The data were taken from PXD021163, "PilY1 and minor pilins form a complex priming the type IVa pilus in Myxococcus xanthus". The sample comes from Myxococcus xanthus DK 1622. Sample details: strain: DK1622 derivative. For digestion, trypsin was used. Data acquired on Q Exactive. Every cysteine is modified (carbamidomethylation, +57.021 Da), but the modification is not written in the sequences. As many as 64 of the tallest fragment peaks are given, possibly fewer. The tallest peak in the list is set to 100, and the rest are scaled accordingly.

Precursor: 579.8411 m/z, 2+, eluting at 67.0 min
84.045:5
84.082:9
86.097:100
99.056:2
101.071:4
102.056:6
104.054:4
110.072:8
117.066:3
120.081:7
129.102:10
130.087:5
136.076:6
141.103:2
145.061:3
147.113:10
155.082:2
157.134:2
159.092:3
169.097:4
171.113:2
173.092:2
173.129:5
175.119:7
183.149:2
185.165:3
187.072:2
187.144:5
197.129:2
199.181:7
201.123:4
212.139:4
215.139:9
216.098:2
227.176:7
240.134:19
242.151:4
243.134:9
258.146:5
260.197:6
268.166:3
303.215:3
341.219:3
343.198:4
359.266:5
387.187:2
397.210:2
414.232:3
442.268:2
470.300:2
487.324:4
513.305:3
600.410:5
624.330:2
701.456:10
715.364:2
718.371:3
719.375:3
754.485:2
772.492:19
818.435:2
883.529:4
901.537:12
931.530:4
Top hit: GSLEATLQVLK
Match probability: 99%
PTMs: none
Calculated monoisotopic mass: 1157.6656 Da
Precursor error: +1.8 ppm
Intensity explained: 75%
Organism: Myxococcus xanthus
Residues whose order the peaks leave open: G1-S2
Ions assigned: 86.10 imm(L/I); 772.49 y7; 240.13 b3-H2O; 901.54 y8; 129.10 y1-H2O; 701.46 y6; 147.11 y1; 215.14 int. TL; 243.13 int. LE; 84.08 imm(K-NH3); 260.20 y2; 102.06 imm(E); 187.14 int. TL-CO; 173.13 int. SL-CO; 130.09 y1-NH3; 84.05 imm(E-H2O); 258.15 b3; 359.27 y3; 600.41 y5; 201.12 int. SL; 101.07 imm(Q); 883.53 y8-H2O; 487.32 y4; 343.20 int. TLQ; 242.15 int. LQ; 145.06 b2; 341.22 int. LQV; 414.23 int. ATLQ; 117.07 a2; 442.27 y8-H2O 2+; 173.09 int. AT; 155.08 int. AT-H2O; 470.30 y4-NH3; 197.13 int. TL-H2O; 387.19 b4; 754.49 y7-H2O